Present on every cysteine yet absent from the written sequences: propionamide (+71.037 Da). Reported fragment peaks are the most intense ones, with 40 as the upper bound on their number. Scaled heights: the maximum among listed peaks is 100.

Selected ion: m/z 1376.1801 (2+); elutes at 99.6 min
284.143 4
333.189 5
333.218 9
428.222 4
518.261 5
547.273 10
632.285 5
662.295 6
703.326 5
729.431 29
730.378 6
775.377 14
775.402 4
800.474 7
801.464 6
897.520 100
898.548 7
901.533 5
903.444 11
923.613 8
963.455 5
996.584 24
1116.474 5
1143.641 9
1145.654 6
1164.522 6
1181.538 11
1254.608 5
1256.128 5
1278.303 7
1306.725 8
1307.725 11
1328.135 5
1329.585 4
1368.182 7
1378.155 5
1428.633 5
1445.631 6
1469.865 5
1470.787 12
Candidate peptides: {"VTSASTDLQDYTYYFVPAPWLSVK": "99%"}
Modifications: none | Calculated mass: 2750.3479 Da | Error: -0.8 ppm | Matched intensity: 67% | Backbone bonds with an ion: 12 of 23 | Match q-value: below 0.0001 | Taxon: Homo sapiens | Peptide ends: one end was not made by the enzyme
Labelled peaks:
y3 +SVK: 333.218
y6 +PWL: 729.431
y7 +A: 800.474
y8 +P: 897.520
y9 +V: 996.584
y10 +F: 1143.641
y11 +Y: 1306.725
b6: 547.273
b7 +D: 662.295
b8 +L: 775.377
b9 +Q: 903.444
b11 +DY: 1181.538
b13 +TY: 1445.631
b5-H2O: 428.222
b11-NH3: 1164.522
b13-NH3: 1428.633
y11 13C: 1307.725

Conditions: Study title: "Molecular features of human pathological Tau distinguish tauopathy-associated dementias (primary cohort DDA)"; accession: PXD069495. The sample under study is from Homo sapiens. Sample conditions: material: cerebral cortex; clinical group: Alzheimer disease; extract: sarkosyl-insoluble fraction. Enzyme: trypsin. What were the spectra measured on? timsTOF Pro.